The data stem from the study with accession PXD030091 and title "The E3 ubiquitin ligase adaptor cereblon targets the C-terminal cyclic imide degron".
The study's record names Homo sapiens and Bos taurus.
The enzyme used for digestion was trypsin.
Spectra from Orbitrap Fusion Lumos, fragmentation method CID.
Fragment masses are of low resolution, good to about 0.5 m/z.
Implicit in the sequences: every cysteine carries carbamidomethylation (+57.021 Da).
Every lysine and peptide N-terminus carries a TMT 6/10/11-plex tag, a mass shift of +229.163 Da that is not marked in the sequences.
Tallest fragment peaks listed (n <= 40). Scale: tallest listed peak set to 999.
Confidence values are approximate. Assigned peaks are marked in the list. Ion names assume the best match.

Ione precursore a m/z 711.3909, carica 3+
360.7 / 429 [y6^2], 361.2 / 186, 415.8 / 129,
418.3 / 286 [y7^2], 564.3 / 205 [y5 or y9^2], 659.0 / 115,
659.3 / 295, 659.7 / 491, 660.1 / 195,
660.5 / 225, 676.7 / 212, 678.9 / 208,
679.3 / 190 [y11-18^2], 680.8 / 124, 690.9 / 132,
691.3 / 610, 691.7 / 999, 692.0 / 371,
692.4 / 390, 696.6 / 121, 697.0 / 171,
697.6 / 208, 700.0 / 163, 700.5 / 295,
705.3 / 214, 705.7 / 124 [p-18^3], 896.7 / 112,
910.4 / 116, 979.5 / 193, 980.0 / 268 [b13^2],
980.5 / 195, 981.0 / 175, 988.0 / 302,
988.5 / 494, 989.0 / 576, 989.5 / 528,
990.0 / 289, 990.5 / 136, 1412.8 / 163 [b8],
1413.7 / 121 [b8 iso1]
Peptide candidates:
1) GKITFYEDRGFQGR (fairly high)
Molecular formula: C91[13C]8H152N24[15N]2O26 | Monoisotopic mass: 2131.1580 Da | Error: -3.3 ppm | Bond coverage: 3 of 13 | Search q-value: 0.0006 | Measured neutral mass: 2131.151 Da | Order not fixed by the main ion series: G1-E7, R9-G13